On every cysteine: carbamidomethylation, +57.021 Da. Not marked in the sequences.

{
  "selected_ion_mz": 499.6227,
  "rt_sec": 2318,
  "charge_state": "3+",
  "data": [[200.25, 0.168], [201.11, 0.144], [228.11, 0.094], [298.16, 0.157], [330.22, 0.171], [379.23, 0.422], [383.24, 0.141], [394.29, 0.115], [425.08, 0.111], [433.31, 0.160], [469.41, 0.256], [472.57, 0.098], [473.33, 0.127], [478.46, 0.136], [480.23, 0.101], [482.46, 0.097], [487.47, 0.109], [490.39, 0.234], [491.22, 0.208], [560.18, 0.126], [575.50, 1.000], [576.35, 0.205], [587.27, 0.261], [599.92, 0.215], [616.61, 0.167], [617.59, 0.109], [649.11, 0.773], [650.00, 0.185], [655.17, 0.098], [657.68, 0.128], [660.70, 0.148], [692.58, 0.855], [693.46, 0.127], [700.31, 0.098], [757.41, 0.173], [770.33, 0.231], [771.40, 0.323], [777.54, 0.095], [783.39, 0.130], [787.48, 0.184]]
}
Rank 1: ISM[Oxidation]PDVGLNLK[Label:13C(6)]GPK[Label:13C(6)]
Confidence: about even, 45%
Fragment assignments: 330.22 = b3-H2O or b6^2 | 469.41 = y9^2 | 472.57 = b9^2 | 560.18 = b5 | 575.50 = y11^2 | 649.11 = y12^2 | 692.58 = y13^2

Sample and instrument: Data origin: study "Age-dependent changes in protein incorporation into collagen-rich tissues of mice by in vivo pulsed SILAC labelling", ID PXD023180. The sample under study is from Mus musculus. Sample details: treatment: pulsed SILAC heavy lysine diet. The digestion used trypsin. Frag. method: CID. Fragment tolerance: 0.5 m/z.